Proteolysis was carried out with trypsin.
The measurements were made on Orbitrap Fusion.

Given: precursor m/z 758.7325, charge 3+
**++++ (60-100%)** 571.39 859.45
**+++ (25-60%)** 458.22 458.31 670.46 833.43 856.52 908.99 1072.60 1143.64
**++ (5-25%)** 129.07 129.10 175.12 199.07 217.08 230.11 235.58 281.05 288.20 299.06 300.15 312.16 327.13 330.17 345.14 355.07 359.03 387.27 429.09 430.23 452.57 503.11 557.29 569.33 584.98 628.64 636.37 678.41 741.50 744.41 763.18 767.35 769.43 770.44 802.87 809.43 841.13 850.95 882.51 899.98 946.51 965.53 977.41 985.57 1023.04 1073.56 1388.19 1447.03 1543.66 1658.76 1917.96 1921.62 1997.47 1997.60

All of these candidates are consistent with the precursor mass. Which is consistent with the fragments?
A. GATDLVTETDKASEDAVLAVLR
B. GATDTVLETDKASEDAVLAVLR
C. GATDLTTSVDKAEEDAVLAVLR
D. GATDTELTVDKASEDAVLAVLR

The answer is A, GATDLVTETDKASEDAVLAVLR.

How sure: 99%
Explained peaks:
859.45 y16++
571.39 y5
908.99 y17++
458.31 y4
670.46 y6
458.22 b5
1072.60 y10
856.52 y8
1143.64 y11
965.53 y18++
557.29 b6
636.37 y12++
744.41 y14++
1023.04 y19++
741.50 y7
327.13 b4-H2O
1073.56 y20++
217.08 int TD
230.11 b3
345.14 b4
985.57 y9
802.87 b16++
387.27 y3
899.98 y17-H2O++
430.23 a5
767.35 b15++
288.20 y2
330.17 int TDL
129.07 b2
199.07 int TD-H2O
175.12 y1
312.16 int TDL-H2O